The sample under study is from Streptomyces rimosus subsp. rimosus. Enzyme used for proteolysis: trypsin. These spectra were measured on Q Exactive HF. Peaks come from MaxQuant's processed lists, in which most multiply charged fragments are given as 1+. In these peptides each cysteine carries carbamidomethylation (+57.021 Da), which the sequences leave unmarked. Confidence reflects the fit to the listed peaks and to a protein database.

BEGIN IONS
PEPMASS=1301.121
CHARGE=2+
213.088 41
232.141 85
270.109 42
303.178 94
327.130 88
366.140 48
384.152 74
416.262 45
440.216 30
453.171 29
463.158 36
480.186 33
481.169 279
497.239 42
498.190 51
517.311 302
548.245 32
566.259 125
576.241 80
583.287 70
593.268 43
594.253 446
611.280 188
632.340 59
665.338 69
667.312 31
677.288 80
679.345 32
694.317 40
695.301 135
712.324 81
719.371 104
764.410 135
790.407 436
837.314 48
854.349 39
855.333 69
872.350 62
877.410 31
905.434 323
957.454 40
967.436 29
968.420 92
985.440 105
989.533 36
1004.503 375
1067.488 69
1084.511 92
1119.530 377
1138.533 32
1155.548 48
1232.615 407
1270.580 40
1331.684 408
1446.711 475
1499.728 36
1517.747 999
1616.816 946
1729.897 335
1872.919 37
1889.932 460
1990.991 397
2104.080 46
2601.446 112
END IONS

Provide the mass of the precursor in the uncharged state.
Computed: 2600.227 Da. Method: (m/z − 1.00728) × 2.

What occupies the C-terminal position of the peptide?
R (arginine).

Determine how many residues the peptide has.
26 residues long.

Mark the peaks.
int. PD (213.088), y2 (232.141), int. GPD (270.109), y3 (303.178), int. PDN (327.130), b5-H2O (366.140), b5 (384.152), y4 (416.262), int. PDNI (440.216), b6-H2O (480.186), b6-NH3 (481.169), b6 (498.190), y5 (517.311), a7 (583.287), b7-H2O (593.268), b7-NH3 (594.253), b7 (611.280), y6 (632.340), b8-H2O (694.317), b8-NH3 (695.301), b8 (712.324), y7 (719.371), y8 (790.407), b9-H2O (854.349), b9-NH3 (855.333), y9 (905.434), a10 (957.454), b10-H2O (967.436), b10-NH3 (968.420), b10 (985.440), y10 (1004.503), b11-NH3 (1067.488), b11 (1084.511), y11 (1119.530), b12-NH3 (1138.533), b12 (1155.548), y12 (1232.615), b13 (1270.580), y13 (1331.684), y14 (1446.711), y15-H2O (1499.728), y15 (1517.747), y16 (1616.816), y17 (1729.897), y18-NH3 (1872.919), y18 (1889.932), y19 (1990.991), y20 (2104.080)

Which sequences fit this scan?
1) GGGPDNITCIVADVLDVDASDTLAGR 99%

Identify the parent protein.
PP2C-family Ser/Thr phosphatase (pstP1, A0ABY3Z268), residues 236 to 261.

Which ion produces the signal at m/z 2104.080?
The m/z 2104.080 peak is y20, meaning the last 20 residues (ITCIVADVLDVDASDTLAGR), charge 1+.

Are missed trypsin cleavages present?
No missed cleavages.